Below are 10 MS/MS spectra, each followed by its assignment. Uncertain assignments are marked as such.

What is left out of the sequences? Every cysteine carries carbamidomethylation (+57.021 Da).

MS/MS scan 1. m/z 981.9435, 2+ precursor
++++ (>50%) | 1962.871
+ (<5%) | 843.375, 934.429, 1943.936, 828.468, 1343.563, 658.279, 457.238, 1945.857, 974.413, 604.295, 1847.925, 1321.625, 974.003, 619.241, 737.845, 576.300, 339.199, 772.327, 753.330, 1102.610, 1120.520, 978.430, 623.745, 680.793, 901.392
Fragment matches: 604.295 y5, 934.429 y8, 1120.520 y9, 658.279 b6, 772.327 b7, 843.375 b8, 457.238 y4-H2O, 1962.871 precursor
Best candidate: M[Oxidation]VSD[Dehydrated]INNAWGCLEQAEK
Confidence: 20%
Runners-up: M[Oxidation]VS[Dehydrated]DINNAWGCLEQAEK (15%)
Positional isomers that this scan does not fully resolve.

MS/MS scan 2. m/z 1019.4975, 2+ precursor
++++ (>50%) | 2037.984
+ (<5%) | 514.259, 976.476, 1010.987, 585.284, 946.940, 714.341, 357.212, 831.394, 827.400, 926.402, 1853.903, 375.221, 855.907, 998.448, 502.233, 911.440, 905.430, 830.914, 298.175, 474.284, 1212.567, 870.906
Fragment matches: 375.221 y3, 474.284 y4, 926.402 y8, 870.906 y16(2+), 1853.903 y17, 298.175 b3, 585.284 b6, 827.400 b8, 357.212 y3-H2O, 1010.987 precursor-NH3(2+), 2037.984 precursor
Best candidate: SPLSAEELTAIEDEGVLDK plus a sodium ion in place of a proton (+21.982 Da), site not determined
Confidence: 40%

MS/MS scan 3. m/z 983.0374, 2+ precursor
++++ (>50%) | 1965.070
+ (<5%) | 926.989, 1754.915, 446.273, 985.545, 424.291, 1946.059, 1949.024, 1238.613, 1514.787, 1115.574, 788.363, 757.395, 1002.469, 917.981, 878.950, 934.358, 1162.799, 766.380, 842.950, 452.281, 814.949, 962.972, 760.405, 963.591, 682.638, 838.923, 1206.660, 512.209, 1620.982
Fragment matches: 512.209 y4, 788.363 y6, 1002.469 y8, 1115.574 y9, 757.395 y13(2+), 1754.915 y16, 452.281 b5, 963.591 b10, 917.981 y17-NH3(2+), 424.291 a5, 1965.070 precursor
Best candidate: LPAGLPTSLLTLYLDNNK plus a sodium ion in place of a proton (+21.982 Da), site not determined
Confidence: 40%

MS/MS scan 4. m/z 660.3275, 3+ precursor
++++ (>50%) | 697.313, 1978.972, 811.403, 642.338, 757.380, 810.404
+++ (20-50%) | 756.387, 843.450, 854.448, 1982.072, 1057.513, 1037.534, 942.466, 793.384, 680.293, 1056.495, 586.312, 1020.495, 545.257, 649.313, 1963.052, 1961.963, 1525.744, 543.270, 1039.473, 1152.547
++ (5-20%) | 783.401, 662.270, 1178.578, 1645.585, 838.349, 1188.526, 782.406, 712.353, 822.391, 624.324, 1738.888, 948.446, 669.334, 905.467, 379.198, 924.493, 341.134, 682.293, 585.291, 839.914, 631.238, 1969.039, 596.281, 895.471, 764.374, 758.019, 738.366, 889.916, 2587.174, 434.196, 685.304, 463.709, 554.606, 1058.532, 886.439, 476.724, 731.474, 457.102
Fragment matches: 543.270 y4, 642.338 y5, 756.387 y6, 942.466 y7, 1056.495 y8, 585.291 y9(2+), 811.403 y13(2+), 697.313 b6, 810.404 b7, 1037.534 b9, 669.334 b11(2+), 1039.473 y8-NH3, 1152.547 y9-NH3, 680.293 b6-NH3, 793.384 b7-NH3, 905.467 b8-H2O, 1020.495 b9-NH3, 839.914 b14-NH3(2+), 782.406 a7, 1978.972 precursor
Best candidate: KNDIEN[Ammonia-loss]ILNWNVMQHK
Confidence: 50%
Runners-up: KN[Ammonia-loss]DIENILNWNVMQHK (20%)
Positional isomers that this scan does not fully resolve.

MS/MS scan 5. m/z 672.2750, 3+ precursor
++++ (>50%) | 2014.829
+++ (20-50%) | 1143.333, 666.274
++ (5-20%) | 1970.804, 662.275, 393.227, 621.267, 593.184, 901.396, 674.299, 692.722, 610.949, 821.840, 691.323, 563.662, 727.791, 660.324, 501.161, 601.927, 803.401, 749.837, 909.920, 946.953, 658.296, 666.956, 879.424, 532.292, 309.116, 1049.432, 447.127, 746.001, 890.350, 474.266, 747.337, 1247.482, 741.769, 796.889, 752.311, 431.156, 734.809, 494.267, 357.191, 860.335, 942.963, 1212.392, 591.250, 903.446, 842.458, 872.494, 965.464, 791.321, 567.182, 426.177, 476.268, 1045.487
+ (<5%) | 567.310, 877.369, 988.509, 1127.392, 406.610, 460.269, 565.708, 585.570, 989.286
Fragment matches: 474.266 y4, 393.227 y7(2+), 872.494 y8, 621.267 y11(2+), 821.840 y16(2+), 1143.333 b11, 877.369 y17-NH3(2+), 666.274 precursor-H2O(3+)
Best candidate: DEQGSAADSEDSPTIEAVR and a calcium ion in place of two protons (+37.947 Da), position not fixed by the fragments
Confidence: 40%

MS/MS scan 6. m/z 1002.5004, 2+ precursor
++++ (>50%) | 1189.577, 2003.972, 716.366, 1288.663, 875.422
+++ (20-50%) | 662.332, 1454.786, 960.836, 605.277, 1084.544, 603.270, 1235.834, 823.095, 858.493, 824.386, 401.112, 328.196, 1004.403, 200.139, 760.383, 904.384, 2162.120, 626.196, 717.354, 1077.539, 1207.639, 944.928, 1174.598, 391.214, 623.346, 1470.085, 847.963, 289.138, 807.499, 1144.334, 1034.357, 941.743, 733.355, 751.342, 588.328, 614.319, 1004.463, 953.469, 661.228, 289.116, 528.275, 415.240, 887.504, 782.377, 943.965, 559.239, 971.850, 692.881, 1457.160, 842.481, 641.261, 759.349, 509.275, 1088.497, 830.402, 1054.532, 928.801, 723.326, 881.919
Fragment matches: 760.383 y7, 875.422 y8, 1189.577 y11, 1288.663 y12, 289.116 b2, 603.270 b5, 716.366 b6
Best candidate: [Delta:H(2)C(2)]-DFVTNLVNSLDVGSDNIR
Confidence: 40%

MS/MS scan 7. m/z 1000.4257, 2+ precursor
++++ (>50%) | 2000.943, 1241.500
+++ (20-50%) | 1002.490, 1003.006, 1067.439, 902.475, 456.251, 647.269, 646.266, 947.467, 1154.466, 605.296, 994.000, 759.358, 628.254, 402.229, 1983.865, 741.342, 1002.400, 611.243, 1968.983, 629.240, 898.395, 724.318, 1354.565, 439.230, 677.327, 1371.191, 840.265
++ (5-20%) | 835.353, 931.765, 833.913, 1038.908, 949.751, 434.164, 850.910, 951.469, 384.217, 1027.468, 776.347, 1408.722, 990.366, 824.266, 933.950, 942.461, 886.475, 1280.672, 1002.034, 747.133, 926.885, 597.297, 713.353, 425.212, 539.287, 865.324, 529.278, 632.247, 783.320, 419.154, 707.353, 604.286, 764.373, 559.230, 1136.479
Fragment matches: 402.229 y4, 604.286 y6, 1067.439 y10, 1154.466 y11, 1241.500 y12, 1354.565 y13, 559.230 b5, 646.266 b6, 759.358 b7, 384.217 y4-H2O, 628.254 b6-H2O, 629.240 b6-NH3, 741.342 b7-H2O
Best candidate: N[Deamidated]SIENSLSSSDCTSDPASK
Confidence: 65%
Runners-up: NSIEN[Deamidated]SLSSSDCTSDPASK (20%)
Positional isomers that this scan does not fully resolve.

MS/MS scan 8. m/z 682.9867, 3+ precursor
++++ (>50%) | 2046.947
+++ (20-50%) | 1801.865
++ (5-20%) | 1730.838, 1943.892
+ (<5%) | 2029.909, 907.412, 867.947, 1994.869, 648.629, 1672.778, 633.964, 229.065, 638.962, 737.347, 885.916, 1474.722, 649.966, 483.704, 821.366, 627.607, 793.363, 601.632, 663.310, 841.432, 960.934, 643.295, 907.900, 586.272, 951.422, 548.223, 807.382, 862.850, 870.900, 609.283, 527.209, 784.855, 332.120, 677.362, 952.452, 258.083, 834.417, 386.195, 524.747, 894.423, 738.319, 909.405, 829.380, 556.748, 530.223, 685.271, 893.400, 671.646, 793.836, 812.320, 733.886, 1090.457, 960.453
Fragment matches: 1730.838 y14, 1801.865 y15, 229.065 b2-NH3, 2046.947 precursor
Best candidate: NMAEQIIQEIYSQVQSK with a calcium ion in place of two protons (+37.947 Da) (unlocalised)
Confidence: 40%

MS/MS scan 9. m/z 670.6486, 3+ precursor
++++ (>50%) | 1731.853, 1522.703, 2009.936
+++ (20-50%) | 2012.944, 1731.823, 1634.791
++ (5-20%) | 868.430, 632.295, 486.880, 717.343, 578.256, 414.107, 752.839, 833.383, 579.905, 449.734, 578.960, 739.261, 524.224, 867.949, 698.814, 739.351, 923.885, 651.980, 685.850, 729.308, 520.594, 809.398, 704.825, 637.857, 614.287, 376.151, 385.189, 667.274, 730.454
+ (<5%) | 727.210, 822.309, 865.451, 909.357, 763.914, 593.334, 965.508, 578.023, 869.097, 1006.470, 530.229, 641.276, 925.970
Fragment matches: -
Best candidate: no peptide assigned

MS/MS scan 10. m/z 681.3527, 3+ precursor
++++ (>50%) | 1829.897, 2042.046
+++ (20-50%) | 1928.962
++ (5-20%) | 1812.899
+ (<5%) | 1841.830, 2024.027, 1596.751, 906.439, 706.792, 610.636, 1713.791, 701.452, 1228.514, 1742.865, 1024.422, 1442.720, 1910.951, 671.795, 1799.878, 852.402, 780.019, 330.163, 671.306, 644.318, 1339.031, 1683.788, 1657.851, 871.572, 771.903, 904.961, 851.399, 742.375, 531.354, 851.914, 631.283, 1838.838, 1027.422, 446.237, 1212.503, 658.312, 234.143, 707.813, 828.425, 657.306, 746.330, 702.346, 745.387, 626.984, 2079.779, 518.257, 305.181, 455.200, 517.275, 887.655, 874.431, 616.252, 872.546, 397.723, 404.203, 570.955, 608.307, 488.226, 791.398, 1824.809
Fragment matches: 234.143 y2, 305.181 y3, 531.354 y5, 701.452 y7, 871.572 y9, 1442.720 y14, 828.425 y16(2+), 1742.865 y17, 1829.897 y18, 610.636 y18(3+), 1928.962 y19, 1024.422 b10, 1228.514 b12, 906.439 y18-H2O(2+), 1910.951 y19-H2O, 2042.046 precursor
Best candidate: IVSSNVGVDDFGLGILLASK plus a calcium ion in place of two protons (+37.947 Da), site not determined
Confidence: 90%

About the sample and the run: Organism: Mus musculus. The proteins had been digested by trypsin. Acquisition instrument: timsTOF Pro. Where isotope peaks gave a fragment's charge, it was converted to its singly charged m/z.